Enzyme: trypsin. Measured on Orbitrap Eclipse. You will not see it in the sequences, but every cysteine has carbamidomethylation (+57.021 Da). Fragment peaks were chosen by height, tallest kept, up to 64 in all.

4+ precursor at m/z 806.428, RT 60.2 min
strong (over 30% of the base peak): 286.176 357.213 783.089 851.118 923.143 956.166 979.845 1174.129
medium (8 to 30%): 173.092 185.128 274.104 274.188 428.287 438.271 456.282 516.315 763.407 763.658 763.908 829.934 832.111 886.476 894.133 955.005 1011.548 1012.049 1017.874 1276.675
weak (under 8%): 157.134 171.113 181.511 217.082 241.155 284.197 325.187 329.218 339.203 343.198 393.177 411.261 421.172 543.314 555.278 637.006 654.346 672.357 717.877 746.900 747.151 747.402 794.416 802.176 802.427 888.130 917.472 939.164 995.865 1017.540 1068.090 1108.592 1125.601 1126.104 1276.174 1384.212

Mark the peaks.
y2 +VR (274.188) | y4 +LE (516.315) | y13++ (794.416) | y14++ +A (829.934) | y15++ +I (886.476) | y16++ +H (955.005) | y16+++ (637.006) | y17++ +L (1011.548) | y18++ +L (1068.090) | y19++ +D (1125.601) | y20++ +P (1174.129) | y20+++ (783.089) | y21+++ +F (832.111) | y22++ +G (1276.174) | y22+++ (851.118) | y23+++ +E (894.133) | y24++ +S (1384.212) | y24+++ (923.143) | y25+++ +V (956.166) | y26+++ +A (979.845) | y27+++ +L (1017.540) | y27++++ (763.407) | b2 +TA (173.092) | b3 +L (286.176) | b4 +A (357.213) | b5 +V (456.282) | b6 +S (543.314) | b7 +E (672.357) | b4-H2O (339.203) | b5-H2O (438.271) | b7-H2O (654.346) | a4 (329.218) | a5 (428.287) | parent-NH3++++ (802.176) | internal AL-CO (157.134) | internal AV (171.113) | internal AL (185.128) | internal SE (217.082) | internal SEG (274.104) | internal LAV (284.197) | internal PNI (325.187) | internal SEGF (421.172) | y27++++ iso1 (763.658) | y27++++ iso2 (763.908) | parent-NH3++++ iso1 (802.427) | y17++ iso1 (1012.049) | y27+++ iso1 (1017.874) | y19++ iso1 (1126.104) | y22++ iso1 (1276.675)

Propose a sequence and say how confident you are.
TALAVSEGFPDLLHIANQSRPNIFDLEVR
ID confidence: 99%